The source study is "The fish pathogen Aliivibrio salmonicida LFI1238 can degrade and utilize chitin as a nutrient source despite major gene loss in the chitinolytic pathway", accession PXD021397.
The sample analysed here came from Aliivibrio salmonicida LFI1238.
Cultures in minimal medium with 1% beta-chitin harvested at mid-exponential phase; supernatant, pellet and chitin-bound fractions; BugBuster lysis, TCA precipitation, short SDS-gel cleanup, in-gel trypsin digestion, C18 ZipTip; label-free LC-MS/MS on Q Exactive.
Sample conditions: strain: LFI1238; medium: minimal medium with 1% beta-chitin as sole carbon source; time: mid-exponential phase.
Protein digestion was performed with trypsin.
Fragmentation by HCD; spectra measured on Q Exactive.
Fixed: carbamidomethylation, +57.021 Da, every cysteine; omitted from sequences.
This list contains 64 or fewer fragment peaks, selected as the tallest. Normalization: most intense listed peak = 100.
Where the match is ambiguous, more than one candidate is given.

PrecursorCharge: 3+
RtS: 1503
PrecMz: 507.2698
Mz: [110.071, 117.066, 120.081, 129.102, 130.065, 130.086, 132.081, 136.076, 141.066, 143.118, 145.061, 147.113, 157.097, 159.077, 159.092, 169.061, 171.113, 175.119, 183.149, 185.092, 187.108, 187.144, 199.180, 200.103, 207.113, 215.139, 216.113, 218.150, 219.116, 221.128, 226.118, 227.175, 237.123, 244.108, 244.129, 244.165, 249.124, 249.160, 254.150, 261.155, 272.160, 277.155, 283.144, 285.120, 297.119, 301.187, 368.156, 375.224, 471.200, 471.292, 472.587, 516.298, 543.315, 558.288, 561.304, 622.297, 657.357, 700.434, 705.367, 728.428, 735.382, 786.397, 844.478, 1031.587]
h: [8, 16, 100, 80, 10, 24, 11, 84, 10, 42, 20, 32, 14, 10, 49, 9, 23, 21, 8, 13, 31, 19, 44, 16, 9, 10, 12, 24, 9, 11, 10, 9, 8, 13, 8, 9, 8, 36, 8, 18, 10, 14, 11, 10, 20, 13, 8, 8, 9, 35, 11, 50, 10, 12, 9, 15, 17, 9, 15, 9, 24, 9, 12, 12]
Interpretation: SGTGWPSFTKPINK (90%)
Chemical formula: C70H106N18O20
Error: +3.0 ppm
Explained intensity: 39%
Cleavages seen: 6 of 13
Protein match: Multifunctional fusion protein (msrA, B6EQ87)
Residues: 295-308
Taxon: Aliivibrio salmonicida
Residues whose order the peaks leave open: S1-G2, T3-W5, P6-F8, T9-K10, P11-I12
Labelled peaks:
120.081	immonium F
129.102	y1-H2O
516.298	y9++
159.092	immonium W
471.292	y4
147.113	y1
130.086	y1-NH3
145.061	b2
261.155	y2
117.066	a2
1031.587	y9
285.120	b4-H2O
561.304	int(PSFTK)
700.434	y6
471.200	b5-H2O
244.129	y2-NH3